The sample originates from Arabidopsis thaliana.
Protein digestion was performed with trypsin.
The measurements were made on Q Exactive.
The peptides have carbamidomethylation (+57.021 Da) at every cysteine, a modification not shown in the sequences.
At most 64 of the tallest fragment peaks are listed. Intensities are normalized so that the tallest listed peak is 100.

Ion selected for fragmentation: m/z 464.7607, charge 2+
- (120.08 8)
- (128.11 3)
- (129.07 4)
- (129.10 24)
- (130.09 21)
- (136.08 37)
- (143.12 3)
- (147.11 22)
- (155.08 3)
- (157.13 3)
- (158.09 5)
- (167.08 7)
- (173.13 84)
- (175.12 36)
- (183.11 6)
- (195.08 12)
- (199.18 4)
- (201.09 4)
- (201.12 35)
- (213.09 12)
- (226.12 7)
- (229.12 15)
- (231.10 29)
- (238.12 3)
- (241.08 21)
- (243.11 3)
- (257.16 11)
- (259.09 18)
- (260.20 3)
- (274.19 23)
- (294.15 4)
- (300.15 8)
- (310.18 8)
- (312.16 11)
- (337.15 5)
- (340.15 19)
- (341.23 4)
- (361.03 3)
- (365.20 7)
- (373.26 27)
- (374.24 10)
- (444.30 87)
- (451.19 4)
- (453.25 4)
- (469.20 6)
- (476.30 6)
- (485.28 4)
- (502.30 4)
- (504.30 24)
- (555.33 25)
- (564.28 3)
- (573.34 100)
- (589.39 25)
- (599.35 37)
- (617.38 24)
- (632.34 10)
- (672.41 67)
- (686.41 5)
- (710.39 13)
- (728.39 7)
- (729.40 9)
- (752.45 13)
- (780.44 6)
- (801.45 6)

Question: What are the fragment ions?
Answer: 129.10 is y1-H2O, 130.09 is y1-NH3, 147.11 is y1, 173.13 is a2, 183.11 is b2-H2O, 201.12 is b2, 260.20 is y2, 312.16 is b3-H2O, 374.24 is y3, 453.25 is int PQNL, 485.28 is y4-NH3, 502.30 is y4, 599.35 is y5, 710.39 is y6-H2O, 728.39 is y6

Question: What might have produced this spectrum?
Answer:
1. SLEPQNLK: high

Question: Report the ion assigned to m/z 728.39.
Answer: The peak at m/z 728.39 comes from y6, that is, the last 6 residues (EPQNLK), charge 1+.

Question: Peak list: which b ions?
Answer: b2.

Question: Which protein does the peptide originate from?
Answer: At1g63610 (F24D7.19, Q9CAC8), residues 249 to 256; it is shared, with other genes numbering 3.

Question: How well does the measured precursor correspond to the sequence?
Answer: Error in ppm: +4.6 (calculated m/z 464.7585).